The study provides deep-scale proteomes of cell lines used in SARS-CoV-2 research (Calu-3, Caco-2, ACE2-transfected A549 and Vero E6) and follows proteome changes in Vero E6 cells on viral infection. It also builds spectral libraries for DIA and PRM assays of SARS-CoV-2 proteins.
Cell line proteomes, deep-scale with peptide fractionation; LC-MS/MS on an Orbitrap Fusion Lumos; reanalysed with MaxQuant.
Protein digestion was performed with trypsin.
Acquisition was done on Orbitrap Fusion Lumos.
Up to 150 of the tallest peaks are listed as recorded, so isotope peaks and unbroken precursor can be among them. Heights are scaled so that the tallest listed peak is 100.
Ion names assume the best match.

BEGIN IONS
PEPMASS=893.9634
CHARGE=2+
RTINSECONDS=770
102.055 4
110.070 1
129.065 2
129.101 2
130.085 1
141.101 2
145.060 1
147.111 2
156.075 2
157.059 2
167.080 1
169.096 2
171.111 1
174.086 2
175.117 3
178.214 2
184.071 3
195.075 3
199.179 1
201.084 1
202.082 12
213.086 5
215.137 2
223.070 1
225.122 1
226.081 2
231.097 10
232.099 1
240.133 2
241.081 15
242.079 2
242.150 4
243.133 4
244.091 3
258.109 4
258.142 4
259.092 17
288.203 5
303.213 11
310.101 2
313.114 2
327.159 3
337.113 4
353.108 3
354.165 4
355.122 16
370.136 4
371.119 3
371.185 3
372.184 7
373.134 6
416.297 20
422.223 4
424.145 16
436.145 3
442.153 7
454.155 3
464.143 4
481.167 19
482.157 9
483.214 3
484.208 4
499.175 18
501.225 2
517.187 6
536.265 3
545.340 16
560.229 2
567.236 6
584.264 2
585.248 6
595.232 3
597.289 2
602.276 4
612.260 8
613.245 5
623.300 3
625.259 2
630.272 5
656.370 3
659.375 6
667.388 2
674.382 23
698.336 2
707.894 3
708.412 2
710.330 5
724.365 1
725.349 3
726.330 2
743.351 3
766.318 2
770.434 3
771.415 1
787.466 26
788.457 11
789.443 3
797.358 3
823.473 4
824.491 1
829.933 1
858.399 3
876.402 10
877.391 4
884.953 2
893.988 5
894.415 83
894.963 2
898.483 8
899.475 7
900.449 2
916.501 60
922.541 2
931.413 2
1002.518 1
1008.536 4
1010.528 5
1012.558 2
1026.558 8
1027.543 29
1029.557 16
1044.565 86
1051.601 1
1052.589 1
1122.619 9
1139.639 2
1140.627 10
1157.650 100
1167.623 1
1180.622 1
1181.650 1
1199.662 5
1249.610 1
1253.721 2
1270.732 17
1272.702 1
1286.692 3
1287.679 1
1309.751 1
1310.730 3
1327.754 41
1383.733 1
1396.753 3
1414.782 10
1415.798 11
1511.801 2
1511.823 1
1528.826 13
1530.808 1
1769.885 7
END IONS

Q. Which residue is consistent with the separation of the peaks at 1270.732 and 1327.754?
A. A residue mass of 57.021, that of glycine (G), matches the observed gap of 57.022.

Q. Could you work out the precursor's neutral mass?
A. Take the m/z, subtract 1.00728, multiply what remains by 2, and you get 1785.912 Da.

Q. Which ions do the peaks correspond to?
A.
102.06,a1
129.10,y1-H2O
130.09,y1-NH3
145.06,int(SG)
147.11,y1
171.11,int(GL)
174.09,int(NS-CO)
184.07,int(NS-H2O)
202.08,int(NS)
215.14,int(EL-CO)
225.12,int(EL-H2O)
226.08,int(EN-H2O)
231.10,a2
232.10,a2 isotope
240.13,int(SGL-H2O)
241.08,b2-H2O
242.15,int(LQ)
243.13,int(EL)
244.09,int(EN)
258.11,int(QE)
258.14,int(SGL)
259.09,b2
303.21,y2
355.12,b3-H2O
372.18,int(NSGL)
373.13,b3
416.30,y3
442.15,b4-H2O
499.18,b5-H2O
517.19,b5
545.34,y4
602.28,a6
612.26,b6-H2O
613.25,b6-NH3
630.27,b6
656.37,y5-H2O
674.38,y5
707.89,y12++
725.35,b7-H2O
726.33,b7-NH3
743.35,b7
770.43,y6-NH3
787.47,y6
884.95,precursor-H2O++
899.48,y7-NH3
916.50,y7
1026.56,y8-H2O
1027.54,y8-NH3
1044.57,y8
1139.64,y9-H2O
1140.63,y9-NH3
1157.65,y9
1270.73,y10
1309.75,y11-H2O
1310.73,y11-NH3
1327.75,y11
1414.78,y12
1511.80,y13-NH3
1528.83,y13

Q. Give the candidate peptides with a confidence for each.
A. EENSGLLQELEELRK (prob. 99%)

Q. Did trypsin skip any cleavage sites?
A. Missed after R14; count 1.